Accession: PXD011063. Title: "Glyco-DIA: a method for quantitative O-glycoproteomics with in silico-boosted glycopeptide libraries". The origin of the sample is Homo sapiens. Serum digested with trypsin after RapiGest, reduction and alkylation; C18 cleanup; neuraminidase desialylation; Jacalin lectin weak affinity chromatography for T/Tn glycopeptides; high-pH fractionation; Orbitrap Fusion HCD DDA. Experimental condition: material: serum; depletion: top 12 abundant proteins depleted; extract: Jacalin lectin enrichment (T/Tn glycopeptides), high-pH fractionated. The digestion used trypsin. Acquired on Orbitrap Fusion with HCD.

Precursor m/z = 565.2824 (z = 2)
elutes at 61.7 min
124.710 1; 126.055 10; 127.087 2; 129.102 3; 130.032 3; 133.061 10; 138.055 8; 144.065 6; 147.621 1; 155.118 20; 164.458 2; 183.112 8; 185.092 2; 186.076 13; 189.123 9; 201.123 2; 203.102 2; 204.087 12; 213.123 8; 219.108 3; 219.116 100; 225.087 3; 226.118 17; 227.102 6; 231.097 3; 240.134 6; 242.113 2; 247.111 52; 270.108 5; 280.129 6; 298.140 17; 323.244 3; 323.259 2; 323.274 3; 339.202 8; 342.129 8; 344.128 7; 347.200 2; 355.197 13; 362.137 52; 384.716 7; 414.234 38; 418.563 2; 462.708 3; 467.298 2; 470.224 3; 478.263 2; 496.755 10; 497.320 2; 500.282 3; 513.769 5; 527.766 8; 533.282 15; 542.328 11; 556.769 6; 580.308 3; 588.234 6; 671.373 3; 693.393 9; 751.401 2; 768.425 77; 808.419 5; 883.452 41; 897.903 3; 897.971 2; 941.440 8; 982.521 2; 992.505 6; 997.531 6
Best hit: M[Oxidation]VDPEKPQLG (confident, 99%)
Elemental formula: C48H80N12O17S; Precursor mass error: +1.5 ppm; Bond coverage: 8 of 9; Protein match: Poly [ADP-ribose] polymerase 1 (PARP1, P09874); Location: 143-152; Taxon: Homo sapiens; Precursor neutral mass: 1128.550 Da; Cleavage: one end was not made by the enzyme; Residues the ladder does not order: P7-Q8
Identified fragments:
183.112  b2-CH4SO
189.123  y2
219.116  a2
226.118  int. PQ
227.102  int. PE
247.111  b2
298.140  b3-CH4SO
339.202  int. PQL
342.129  int. DPE
344.128  b3-H2O
355.197  int. PEK
362.137  b3
384.716  y7++
414.234  y4
462.708  b8-NH3++
467.298  int. KPQL
470.224  int. DPEK
527.766  b9++
533.282  precursor-CH4SO++
542.328  y5
556.769  precursor-NH3++
580.308  int. PEKPQ
588.234  b5
671.373  y6
693.393  int. PEKPQL
751.401  y7-NH3
768.425  y7
883.452  y8
941.440  b8
982.521  y9